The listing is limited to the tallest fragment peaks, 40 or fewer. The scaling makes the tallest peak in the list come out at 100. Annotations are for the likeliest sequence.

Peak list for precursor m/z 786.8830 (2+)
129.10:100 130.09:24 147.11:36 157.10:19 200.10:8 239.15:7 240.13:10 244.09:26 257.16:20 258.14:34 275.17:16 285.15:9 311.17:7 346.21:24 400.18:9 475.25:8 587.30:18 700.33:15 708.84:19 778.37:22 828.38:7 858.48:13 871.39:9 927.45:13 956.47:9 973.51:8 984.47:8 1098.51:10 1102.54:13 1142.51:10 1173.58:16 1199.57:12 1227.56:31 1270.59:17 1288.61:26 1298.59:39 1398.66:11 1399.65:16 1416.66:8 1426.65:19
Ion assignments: 129.10: a2, 130.09: y1-NH3, 147.11: y1, 157.10: b2, 200.10: internal AQ, 244.09: internal QD, 257.16: a3, 258.14: y2-NH3, 275.17: y2, 285.15: b3, 346.21: y3, 400.18: b4, 475.25: y4, 587.30: y10++, 700.33: y12-NH3++, 708.84: y12++, 778.37: prec-NH3++, 858.48: y7, 871.39: b8, 956.47: y8-NH3, 973.51: y8, 984.47: b9, 1098.51: b10, 1102.54: y9, 1173.58: y10, 1199.57: a11, 1227.56: b11, 1270.59: y11-H2O, 1288.61: y11, 1298.59: b12, 1398.66: y12-H2O, 1399.65: y12-NH3, 1416.66: y12, 1426.65: b13
Candidate sequences: {"GVQDAEDRLNEAQK": "confident"}
Elemental formula: C63H105N21O26; Calculated mass: 1571.7540 Da; Matched intensity: 92%; Bond coverage: 12 of 13; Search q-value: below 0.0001; Protein match: ATP synthase subunit b, chloroplastic (atpF, A0T0E9); Protein positions: 60-73; Organism: Phaeodactylum tricornutum

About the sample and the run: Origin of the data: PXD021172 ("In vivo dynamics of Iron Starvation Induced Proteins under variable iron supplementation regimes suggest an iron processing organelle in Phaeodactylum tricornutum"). Taxon: Phaeodactylum tricornutum. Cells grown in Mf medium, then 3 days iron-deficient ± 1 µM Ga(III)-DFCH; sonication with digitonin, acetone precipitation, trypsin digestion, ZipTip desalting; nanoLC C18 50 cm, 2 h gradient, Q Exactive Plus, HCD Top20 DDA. Sample conditions: material: cells. Peptides were produced with trypsin as the protease. The instrument used was Q Exactive Plus.